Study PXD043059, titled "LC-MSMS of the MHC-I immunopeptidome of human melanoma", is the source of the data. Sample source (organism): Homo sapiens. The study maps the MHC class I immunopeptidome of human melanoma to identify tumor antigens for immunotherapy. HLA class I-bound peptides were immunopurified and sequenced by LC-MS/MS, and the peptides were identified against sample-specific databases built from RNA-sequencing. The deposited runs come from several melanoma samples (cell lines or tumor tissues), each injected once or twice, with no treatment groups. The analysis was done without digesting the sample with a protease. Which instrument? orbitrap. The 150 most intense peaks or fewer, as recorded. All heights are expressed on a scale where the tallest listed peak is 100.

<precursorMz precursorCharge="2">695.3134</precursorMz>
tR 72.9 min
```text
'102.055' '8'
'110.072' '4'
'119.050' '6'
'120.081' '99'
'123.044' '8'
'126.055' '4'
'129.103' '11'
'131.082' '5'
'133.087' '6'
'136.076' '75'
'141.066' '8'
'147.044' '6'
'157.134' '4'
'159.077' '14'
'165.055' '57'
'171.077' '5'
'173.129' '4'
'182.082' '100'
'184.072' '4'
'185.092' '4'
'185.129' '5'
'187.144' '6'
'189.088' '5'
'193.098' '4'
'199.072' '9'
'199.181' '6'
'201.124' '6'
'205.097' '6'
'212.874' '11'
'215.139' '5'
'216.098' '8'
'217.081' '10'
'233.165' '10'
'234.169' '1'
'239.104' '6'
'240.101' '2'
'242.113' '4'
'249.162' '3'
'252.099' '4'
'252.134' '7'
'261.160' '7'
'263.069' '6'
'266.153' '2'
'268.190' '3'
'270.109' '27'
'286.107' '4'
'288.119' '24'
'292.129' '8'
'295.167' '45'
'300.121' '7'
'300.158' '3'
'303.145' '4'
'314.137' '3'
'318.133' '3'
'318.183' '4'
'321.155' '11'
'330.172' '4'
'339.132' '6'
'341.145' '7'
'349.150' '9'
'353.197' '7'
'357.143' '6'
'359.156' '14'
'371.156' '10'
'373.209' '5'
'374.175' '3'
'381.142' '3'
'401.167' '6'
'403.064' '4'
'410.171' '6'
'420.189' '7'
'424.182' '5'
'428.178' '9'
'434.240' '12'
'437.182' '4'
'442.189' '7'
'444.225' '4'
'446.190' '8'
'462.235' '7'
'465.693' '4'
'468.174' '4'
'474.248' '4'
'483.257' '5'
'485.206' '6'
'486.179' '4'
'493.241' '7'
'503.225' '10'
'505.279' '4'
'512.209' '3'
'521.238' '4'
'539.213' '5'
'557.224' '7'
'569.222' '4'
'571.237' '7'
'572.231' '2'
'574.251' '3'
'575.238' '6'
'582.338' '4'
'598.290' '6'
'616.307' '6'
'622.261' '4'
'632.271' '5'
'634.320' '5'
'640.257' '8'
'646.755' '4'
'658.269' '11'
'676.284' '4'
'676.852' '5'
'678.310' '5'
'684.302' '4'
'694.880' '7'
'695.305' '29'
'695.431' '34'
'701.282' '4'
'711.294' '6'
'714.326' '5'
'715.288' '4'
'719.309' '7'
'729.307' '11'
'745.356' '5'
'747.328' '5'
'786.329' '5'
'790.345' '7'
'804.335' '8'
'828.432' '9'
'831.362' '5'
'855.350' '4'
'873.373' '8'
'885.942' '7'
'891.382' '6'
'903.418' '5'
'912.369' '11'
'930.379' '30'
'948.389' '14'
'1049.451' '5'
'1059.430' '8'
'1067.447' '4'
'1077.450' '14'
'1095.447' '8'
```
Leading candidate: ASEASETAGSGFLY [99%]
Modifications: none
Formula: C60H88N14O24
Precursor error: +1.9 ppm
Explained intensity: 51%
Backbone bonds with an ion: 12 of 13
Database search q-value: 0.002
Precursor neutral mass: 1388.612 Da
Residues whose order the peaks leave open: A1-S2
Annotation: 102.055 -> imm(E) | 120.081 -> imm(F) | 131.082 -> a2 | 136.076 -> imm(Y) | 141.066 -> b2-H2O | 159.077 -> b2 | 182.082 -> y1 | 189.088 -> internal SE-CO | 199.072 -> internal SE-H2O | 205.097 -> internal GF | 216.098 -> internal AGS | 217.081 -> internal SE | 233.165 -> internal FL-CO | 234.169 -> internal FL-CO+i | 261.160 -> internal FL | 270.109 -> b3-H2O | 288.119 -> b3 | 292.129 -> internal SGF | 295.167 -> y2 | 300.121 -> internal SET-H2O | 318.133 -> internal SET | 318.183 -> internal GFL | 341.145 -> b4-H2O | 349.150 -> internal GSGF | 359.156 -> b4 | 428.178 -> b5-H2O | 446.190 -> b5 | 557.224 -> b6-H2O | 575.238 -> b6 | 658.269 -> b7-H2O | 676.284 -> b7 | 729.307 -> b8-H2O | 747.328 -> b8 | 786.329 -> b9-H2O | 804.335 -> b9 | 873.373 -> b10-H2O | 891.382 -> b10 | 930.379 -> b11-H2O | 948.389 -> b11 | 1077.450 -> b12-H2O | 1095.447 -> b12